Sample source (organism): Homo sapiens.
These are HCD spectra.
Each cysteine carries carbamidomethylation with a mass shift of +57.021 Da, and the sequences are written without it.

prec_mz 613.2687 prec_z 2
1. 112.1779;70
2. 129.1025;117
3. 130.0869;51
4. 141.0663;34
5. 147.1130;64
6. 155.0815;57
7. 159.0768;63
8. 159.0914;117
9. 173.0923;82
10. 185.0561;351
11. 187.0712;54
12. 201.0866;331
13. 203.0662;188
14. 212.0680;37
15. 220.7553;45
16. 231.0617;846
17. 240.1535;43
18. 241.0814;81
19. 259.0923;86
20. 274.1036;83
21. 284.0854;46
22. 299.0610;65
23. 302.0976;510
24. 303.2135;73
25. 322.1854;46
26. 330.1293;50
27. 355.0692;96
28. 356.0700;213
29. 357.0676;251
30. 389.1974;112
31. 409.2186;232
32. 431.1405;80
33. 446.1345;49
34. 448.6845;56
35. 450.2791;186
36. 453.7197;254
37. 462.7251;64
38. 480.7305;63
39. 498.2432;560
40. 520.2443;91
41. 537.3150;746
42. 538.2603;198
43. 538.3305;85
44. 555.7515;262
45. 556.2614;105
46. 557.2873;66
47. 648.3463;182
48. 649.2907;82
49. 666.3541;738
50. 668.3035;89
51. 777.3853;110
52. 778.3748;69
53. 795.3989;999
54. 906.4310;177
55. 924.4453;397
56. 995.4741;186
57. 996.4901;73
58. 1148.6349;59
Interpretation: DDAEEESFRK
Reliability: near certain, 99%
Modifications: none
Calculated monoisotopic mass: 1224.5259 Da
Error: -2.5 ppm
Intensity explained: 75%
Protein: Reticulocalbin-2 (RCN2, Q14257)
Species: Homo sapiens
Measured neutral mass: 1224.523 Da
Ions assigned: 129.1025: y1-H2O, 130.0869: y1-NH3, 147.1130: y1, 159.0768: DA-CO internal, 173.0923: AE-CO internal, 187.0712: DA internal, 201.0866: AE internal, 203.0662: a2, 231.0617: b2, 241.0814: EE-H2O internal, 259.0923: EE internal, 274.1036: a3, 284.0854: b3-H2O, 302.0976: b3, 303.2135: y2, 330.1293: AEE internal, 389.1974: y6-H2O²⁺, 431.1405: b4, 450.2791: y3, 453.7197: y7-H2O²⁺, 462.7251: y7²⁺, 498.2432: y8²⁺, 537.3150: y4, 555.7515: y9²⁺, 648.3463: y5-H2O, 666.3541: y5, 777.3853: y6-H2O, 778.3748: y6-NH3, 795.3989: y6, 906.4310: y7-H2O, 924.4453: y7, 995.4741: y8